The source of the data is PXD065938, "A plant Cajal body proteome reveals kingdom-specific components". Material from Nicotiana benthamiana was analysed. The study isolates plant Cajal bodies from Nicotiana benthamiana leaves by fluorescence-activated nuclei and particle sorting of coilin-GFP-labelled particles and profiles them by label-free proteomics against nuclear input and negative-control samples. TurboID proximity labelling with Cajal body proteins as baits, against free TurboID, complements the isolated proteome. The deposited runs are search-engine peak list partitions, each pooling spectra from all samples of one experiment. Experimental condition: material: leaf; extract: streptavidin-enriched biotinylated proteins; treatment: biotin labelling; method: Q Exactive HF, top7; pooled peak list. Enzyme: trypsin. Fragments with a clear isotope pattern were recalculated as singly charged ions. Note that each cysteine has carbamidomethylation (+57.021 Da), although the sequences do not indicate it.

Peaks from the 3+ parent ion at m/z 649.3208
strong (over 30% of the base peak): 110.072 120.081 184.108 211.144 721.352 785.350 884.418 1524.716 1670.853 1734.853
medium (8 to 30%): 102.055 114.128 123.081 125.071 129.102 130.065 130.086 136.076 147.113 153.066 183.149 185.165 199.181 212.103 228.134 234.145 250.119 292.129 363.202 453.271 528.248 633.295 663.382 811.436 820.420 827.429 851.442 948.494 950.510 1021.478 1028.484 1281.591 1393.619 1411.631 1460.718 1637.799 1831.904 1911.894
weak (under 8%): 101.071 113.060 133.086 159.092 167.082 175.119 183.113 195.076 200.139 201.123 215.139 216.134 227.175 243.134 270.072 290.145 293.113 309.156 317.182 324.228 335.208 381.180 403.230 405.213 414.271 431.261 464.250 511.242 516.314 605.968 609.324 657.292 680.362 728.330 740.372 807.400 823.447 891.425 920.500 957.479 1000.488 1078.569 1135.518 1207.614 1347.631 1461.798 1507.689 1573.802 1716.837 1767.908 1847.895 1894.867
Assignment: NPPLIEFNHVGAEFM[Oxidation]SK
Assignment confidence: 99%
Mods: oxidation on M15
Elemental formula: C88H132N22O26S
Backbone bonds with an ion: 15 of 16
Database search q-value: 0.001
Stretches of unproven order: E6-F7
Matched peaks: 785.350 y7, 1734.853 y15, 184.108 a2, 110.072 immonium H, 1524.716 y13, 721.352 y7-CH4SO, 1670.853 y15-CH4SO, 120.081 immonium F, 211.144 PL internal, 884.418 y8, 212.103 b2, 183.149 PL-CO internal, 1831.904 y16, 1411.631 y12, 1637.799 y14, 129.102 y1-H2O, 147.113 y1, 234.145 y2, 820.420 y8-CH4SO, 528.248 y4, 130.086 y1-NH3, 1393.619 y12-H2O, 1021.478 y9, 1460.718 y13-CH4SO, 811.436 b7, 292.129 b3-NH3, 199.181 LI-CO internal, 102.055 immonium E, 453.271 PLIE internal, 228.134 VGA internal, 195.076 b2-NH3, 1573.802 y14-CH4SO, 381.180 y3, 227.175 LI internal, 464.250 y4-CH4SO, 1716.837 y15-H2O, 216.134 y2-H2O, 309.156 b3, 1507.689 y13-NH3, 324.228 PLI internal, 405.213 b4-NH3, 317.182 y3-CH4SO, 243.134 IE internal, 1135.518 y10, 511.242 y9++, 657.292 y5, 1767.908 y16-CH4SO, 891.425 b16-H2O++, 215.139 IE-CO internal, 728.330 y6, 957.479 y9-CH4SO, 1347.631 y12-CH4SO